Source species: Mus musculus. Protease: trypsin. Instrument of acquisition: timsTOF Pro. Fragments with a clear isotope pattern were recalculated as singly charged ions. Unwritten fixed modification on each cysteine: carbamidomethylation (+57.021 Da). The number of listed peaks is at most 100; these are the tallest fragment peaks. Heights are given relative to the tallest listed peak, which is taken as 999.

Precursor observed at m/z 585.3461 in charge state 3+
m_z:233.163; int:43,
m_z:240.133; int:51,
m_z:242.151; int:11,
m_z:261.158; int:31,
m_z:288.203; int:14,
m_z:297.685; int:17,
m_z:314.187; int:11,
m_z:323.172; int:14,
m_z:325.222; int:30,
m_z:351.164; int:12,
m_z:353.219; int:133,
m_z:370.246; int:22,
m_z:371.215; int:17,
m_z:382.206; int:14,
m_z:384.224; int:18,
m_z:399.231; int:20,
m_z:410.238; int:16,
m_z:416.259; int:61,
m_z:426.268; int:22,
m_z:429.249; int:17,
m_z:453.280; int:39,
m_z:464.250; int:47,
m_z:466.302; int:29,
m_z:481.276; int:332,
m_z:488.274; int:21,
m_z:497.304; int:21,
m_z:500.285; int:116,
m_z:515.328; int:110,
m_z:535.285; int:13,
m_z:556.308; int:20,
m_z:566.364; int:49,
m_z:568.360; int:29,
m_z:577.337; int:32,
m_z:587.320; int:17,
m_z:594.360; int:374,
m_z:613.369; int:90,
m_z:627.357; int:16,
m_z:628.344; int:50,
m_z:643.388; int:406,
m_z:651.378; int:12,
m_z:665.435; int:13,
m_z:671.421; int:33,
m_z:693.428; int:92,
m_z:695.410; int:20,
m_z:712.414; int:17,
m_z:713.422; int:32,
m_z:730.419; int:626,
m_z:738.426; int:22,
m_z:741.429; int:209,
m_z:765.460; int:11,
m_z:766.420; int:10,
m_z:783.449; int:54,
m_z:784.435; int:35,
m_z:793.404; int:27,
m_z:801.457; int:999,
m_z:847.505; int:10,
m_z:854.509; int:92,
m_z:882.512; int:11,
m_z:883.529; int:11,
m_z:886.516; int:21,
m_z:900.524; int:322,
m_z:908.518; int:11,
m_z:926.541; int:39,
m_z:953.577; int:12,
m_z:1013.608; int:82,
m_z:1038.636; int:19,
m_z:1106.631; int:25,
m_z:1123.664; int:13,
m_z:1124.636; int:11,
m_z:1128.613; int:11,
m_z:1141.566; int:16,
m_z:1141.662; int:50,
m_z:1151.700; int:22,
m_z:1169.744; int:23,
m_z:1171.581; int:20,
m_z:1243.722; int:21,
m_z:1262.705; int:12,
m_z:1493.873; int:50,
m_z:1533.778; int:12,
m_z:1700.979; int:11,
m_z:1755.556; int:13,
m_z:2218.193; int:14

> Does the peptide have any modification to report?
No, nothing to report.

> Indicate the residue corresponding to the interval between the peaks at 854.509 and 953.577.
The gap equals 99.068 and corresponds to valine (V), which has a residue mass of 99.068.

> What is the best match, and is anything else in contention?
IFPAALQLVASGAVQLR
Chance of being right: 99%
Competing matches: -

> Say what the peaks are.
{"a2": 233.16, "int PAA": 240.13, "int LQ": 242.15, "b2": 261.16, "y2": 288.20, "int PAAL": 353.22, "int AALQ": 384.22, "y3-17": 399.23, "y3": 416.26, "int ALQL": 426.27, "b4": 429.25, "int PAALQ": 481.28, "b5": 500.29, "y4": 515.33, "int PAALQL": 594.36, "b6": 613.37, "y6": 643.39, "y7-18": 712.41, "y7": 730.42, "b7": 741.43, "y8-18": 783.45, "y8-17": 784.44, "y8": 801.46, "b8": 854.51, "y9-18": 882.51, "y9": 900.52, "b9": 953.58, "y10": 1013.61, "y11-18": 1123.66, "y11-17": 1124.64, "y11": 1141.66, "y15": 1493.87}

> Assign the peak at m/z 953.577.
mz=953.577; ion=b9; description=the first 9 residues (IFPAALQLV), charge 1+

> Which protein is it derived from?
Trifunctional purine biosynthetic protein adenosine-3 (Gart, Q64737), residues 983 to 999.